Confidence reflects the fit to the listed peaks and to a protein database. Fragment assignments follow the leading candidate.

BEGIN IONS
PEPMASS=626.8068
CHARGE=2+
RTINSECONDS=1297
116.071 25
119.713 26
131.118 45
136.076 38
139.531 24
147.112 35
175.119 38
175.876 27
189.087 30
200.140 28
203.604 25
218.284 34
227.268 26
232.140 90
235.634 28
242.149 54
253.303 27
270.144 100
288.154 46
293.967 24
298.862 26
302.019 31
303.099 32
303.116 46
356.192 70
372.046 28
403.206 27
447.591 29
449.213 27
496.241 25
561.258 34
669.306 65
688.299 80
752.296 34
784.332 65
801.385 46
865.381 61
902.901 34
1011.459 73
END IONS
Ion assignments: 232.14 -> y2 | 1011.46 -> y9 | 356.19 -> b3 | 669.31 -> y6 | 784.33 -> y7 | 242.15 -> b2 | 175.12 -> y1 | 561.26 -> y10-H2O++ | 449.21 -> y8++
Best match: IQNLDANHDGR [99%]
Elemental formula: C50H81N19O19; Calculated mass: 1251.5956 Da; Error: +2.7 ppm; Protein's organism: Homo sapiens; Residues whose order the peaks leave open: I1-Q2, A6-D9

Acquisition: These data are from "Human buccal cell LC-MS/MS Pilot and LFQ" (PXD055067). The sample was taken from Homo sapiens. The digestion used trypsin. Fragmentation by HCD; spectra measured on Q Exactive HF-X.